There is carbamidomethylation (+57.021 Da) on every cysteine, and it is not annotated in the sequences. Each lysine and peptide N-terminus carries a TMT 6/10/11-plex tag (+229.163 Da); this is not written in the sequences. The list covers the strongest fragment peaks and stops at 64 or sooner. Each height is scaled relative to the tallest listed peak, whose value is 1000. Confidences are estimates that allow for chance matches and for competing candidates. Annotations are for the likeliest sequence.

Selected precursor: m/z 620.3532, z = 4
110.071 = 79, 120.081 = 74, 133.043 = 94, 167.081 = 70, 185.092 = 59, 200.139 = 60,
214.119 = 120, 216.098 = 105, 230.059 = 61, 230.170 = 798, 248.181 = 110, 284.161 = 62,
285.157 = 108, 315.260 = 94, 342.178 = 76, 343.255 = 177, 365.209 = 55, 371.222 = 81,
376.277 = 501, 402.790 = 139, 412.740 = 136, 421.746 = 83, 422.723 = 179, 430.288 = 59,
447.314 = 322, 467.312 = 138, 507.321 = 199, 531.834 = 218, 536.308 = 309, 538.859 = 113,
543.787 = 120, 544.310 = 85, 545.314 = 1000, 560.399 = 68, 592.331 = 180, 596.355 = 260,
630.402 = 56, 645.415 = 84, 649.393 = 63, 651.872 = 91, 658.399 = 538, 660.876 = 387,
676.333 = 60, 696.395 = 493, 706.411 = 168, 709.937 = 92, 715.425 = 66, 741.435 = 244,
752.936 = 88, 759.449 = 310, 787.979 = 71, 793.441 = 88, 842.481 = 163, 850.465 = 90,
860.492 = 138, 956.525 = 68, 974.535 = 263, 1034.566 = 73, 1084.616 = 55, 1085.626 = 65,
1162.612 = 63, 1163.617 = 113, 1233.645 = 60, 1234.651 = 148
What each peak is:
216.098: internal-TN
230.170: cleaved tag
315.260: a1+
343.255: b1+
376.277: y1+
402.790: y3++
430.288: b2+
447.314: y2+
467.312: y4++
531.834: y5++
545.314: b3+
596.355: y6++
630.402: a4+
651.872: y7-H2O++
658.399: b4+
660.876: y7++
696.395: y8++
741.435: b5-H2O+
752.936: y9++
759.449: b5+
842.481: b6-H2O+
860.492: b6+
956.525: b7-H2O+
974.535: b7+
Rank 1: ISDLTTNLAEEEEKAK [0.99]
PTMs: only the fixed ones
Calculated mass: 2477.3833 Da
Error: +0.1 ppm
Matched intensity: 63%
Bond coverage: 15 of 15
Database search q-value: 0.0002
From protein: Myosin-11 (MYH11, P35749)
Species: Homo sapiens
Neutral mass: 2477.384 Da

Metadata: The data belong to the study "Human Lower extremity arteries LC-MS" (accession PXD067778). Origin (species): Homo sapiens. The digesting enzyme was trypsin. The peptide ions were fragmented by HCD; the mass spectrometer was TripleTOF 5600.